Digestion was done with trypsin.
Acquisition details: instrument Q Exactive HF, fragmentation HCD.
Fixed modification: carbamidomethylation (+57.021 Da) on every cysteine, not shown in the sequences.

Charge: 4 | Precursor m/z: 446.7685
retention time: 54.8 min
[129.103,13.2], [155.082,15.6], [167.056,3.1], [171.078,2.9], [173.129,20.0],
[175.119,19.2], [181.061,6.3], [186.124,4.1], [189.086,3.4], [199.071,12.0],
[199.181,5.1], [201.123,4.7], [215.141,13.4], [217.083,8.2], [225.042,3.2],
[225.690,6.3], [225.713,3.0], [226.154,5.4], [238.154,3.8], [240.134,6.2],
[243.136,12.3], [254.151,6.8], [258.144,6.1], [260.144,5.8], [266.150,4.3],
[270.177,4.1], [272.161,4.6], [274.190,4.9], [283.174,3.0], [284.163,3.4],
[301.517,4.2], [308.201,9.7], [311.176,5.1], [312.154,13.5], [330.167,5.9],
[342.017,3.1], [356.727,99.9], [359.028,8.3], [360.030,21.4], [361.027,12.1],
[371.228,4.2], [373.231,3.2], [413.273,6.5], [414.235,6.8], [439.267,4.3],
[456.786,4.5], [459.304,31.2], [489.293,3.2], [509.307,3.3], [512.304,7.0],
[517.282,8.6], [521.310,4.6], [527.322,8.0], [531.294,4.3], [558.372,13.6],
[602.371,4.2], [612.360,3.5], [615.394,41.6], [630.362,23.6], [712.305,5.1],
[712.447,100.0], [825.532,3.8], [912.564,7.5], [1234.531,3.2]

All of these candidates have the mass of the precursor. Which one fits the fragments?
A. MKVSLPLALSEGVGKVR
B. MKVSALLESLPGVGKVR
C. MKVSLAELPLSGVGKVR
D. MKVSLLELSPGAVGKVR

Choose B, MKVSALLESLPGVGKVR. Number of matched b and y ions: 7 for A, 17 for B, 10 for C and 5 for D.

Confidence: almost certain
Identified fragments: 155.08 [internal-PG], 173.13 [internal-SL-CO], 175.12 [y1], 186.12 [internal-GK], 189.09 [internal-ES-CO], 199.07 [internal-ES-H2O], 201.12 [internal-SL], 215.14 [internal-LE-CO], 217.08 [internal-ES], 238.15 [y7(3+)], 240.13 [internal-VSA-H2O], 243.14 [internal-LE], 254.15 [internal-PGV], 258.14 [internal-VSA], 260.14 [b2], 272.16 [internal-SAL], 274.19 [y2], 308.20 [y6(2+)], 312.15 [internal-LES-H2O], 330.17 [internal-LES], 356.73 [y7(2+)], 371.23 [internal-VSAL], 413.27 [y8(2+)], 439.27 [internal-PGVGK], 456.79 [y9(2+)], 459.30 [y4], 512.30 [y10-H2O(2+)], 517.28 [b5], 521.31 [y10(2+)], 558.37 [y5], 602.37 [a6], 612.36 [b6-H2O], 615.39 [y6], 630.36 [b6], 712.45 [y7], 825.53 [y8], 912.56 [y9]